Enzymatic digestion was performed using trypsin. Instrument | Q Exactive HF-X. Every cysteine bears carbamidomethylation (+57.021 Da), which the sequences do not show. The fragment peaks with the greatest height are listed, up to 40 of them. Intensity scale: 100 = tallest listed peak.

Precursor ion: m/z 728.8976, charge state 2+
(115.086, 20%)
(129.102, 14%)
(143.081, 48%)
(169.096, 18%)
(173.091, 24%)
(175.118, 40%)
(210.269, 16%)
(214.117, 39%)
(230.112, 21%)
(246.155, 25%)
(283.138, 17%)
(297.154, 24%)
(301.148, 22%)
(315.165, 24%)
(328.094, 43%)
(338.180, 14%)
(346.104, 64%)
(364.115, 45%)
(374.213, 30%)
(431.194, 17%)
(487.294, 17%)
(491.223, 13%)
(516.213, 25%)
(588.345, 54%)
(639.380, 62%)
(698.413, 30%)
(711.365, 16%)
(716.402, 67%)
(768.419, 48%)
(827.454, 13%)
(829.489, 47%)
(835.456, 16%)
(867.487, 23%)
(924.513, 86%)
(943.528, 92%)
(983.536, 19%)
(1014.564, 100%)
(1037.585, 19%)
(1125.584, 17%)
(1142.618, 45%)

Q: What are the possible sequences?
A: AAATQANLQTLQAR
Confidence: 99%

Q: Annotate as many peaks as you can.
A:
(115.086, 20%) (a2)
(129.102, 14%) (?)
(143.081, 48%) (b2)
(169.096, 18%) (?)
(173.091, 24%) (internal-AT)
(175.118, 40%) (y1)
(210.269, 16%) (?)
(214.117, 39%) (b3)
(230.112, 21%) (internal-TQ)
(246.155, 25%) (y2)
(283.138, 17%) (internal-ATQ-H2O)
(297.154, 24%) (b4-H2O)
(301.148, 22%) (internal-ATQ)
(315.165, 24%) (b4)
(328.094, 43%) (?)
(338.180, 14%) (?)
(346.104, 64%) (?)
(364.115, 45%) (?)
(374.213, 30%) (y3)
(431.194, 17%) (?)
(487.294, 17%) (y4)
(491.223, 13%) (?)
(516.213, 25%) (?)
(588.345, 54%) (y5)
(639.380, 62%) (?)
(698.413, 30%) (?)
(711.365, 16%) (?)
(716.402, 67%) (y6)
(768.419, 48%) (?)
(827.454, 13%) (?)
(829.489, 47%) (y7)
(835.456, 16%) (?)
(867.487, 23%) (?)
(924.513, 86%) (?)
(943.528, 92%) (y8)
(983.536, 19%) (?)
(1014.564, 100%) (y9)
(1037.585, 19%) (?)
(1125.584, 17%) (?)
(1142.618, 45%) (y10)

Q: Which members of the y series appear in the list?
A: y1, y2, y3, y4, y5, y6, y7, y8, y9 and y10.

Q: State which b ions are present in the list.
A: b2, b3 and b4.